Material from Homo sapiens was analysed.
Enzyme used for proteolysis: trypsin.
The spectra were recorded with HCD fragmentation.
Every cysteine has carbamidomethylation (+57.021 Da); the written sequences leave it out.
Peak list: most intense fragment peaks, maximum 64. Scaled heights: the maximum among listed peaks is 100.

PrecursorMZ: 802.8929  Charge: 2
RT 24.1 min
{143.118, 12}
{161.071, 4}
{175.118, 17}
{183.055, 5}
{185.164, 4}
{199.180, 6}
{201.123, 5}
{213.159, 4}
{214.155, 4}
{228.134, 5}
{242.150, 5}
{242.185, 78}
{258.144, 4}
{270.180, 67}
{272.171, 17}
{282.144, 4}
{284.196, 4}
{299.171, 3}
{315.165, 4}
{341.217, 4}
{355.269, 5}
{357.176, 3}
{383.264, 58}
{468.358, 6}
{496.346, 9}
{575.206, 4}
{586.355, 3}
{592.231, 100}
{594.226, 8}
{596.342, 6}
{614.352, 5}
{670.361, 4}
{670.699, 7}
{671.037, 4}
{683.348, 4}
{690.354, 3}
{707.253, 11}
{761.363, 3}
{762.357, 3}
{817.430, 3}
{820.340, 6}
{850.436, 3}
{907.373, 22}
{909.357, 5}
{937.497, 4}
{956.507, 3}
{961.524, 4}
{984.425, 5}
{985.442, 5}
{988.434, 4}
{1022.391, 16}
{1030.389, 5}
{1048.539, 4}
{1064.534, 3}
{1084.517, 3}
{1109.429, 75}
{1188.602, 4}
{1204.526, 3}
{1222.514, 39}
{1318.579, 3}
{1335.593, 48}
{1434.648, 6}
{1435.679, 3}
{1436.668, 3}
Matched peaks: 175.118 y1 +R; 592.231 y4 +PCC; 707.253 y5 +D; 820.340 y6 +L; 907.373 y7 +S; 1022.391 y8 +D; 1109.429 y9 +S; 1222.514 y10 +I; 1335.593 y11 +L; 270.180 b2 +[+42.0106]-KV; 383.264 b3 +L; 496.346 b4 +I; 575.206 y4-NH3; 1318.579 y11-NH3; 143.118 a1; 242.185 a2; 355.269 a3; 185.164 int(VL-CO); 201.123 int(IS); 213.159 int(VL)
Potential peptides:
* [+42.0106]-KVLISDSLDPCCR [very likely, 85%]
* K[+42.0106]VLISDSLDPCCR [long shot, 10%]
The site of the modification is ambiguous.
Modifications: acetylation on the N-terminus; Explained intensity: 75%; Cleavages seen: 9 of 12; Protein match: D-3-phosphoglycerate dehydrogenase (PHGDH, O43175); Protein positions: 8-20; Protein's organism: Homo sapiens; Precursor neutral mass: 1603.771 Da; Stretches of unproven order: K1-V2, P10-C12